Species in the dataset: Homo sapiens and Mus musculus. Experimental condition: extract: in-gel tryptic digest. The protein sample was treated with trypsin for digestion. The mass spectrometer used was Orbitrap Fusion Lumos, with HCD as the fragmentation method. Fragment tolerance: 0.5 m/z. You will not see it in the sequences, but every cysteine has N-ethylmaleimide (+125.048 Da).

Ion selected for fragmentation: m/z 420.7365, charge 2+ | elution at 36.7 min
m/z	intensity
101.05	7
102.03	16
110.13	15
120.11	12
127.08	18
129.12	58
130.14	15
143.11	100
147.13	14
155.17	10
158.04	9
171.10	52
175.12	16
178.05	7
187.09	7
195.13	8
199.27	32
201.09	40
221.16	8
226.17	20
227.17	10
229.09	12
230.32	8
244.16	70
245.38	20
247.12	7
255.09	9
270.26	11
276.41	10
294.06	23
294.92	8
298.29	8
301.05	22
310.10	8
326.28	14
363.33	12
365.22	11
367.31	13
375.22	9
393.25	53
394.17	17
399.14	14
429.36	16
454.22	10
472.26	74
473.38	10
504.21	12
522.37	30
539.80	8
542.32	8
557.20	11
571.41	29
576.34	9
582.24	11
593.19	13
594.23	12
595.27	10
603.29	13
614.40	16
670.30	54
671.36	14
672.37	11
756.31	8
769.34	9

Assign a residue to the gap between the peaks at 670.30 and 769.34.
The residue matching the gap of 99.04 is valine (V), residue mass 99.07.

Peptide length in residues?
It has 7 residues.

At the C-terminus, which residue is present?
Lysine, i.e. K.

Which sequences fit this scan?
AVVVCPK
Confidence: 0.99

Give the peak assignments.
129.12 (y1-H2O), 143.11 (a2), 147.13 (y1), 171.10 (b2), 226.17 (y2-H2O), 244.16 (y2), 270.26 (b3), 454.22 (y3-H2O), 472.26 (y3), 473.38 (y3 isotope), 571.41 (y4), 670.30 (y5), 671.36 (y5 isotope), 769.34 (y6)

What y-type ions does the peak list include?
y1, y2, y3, y4, y5 and y6.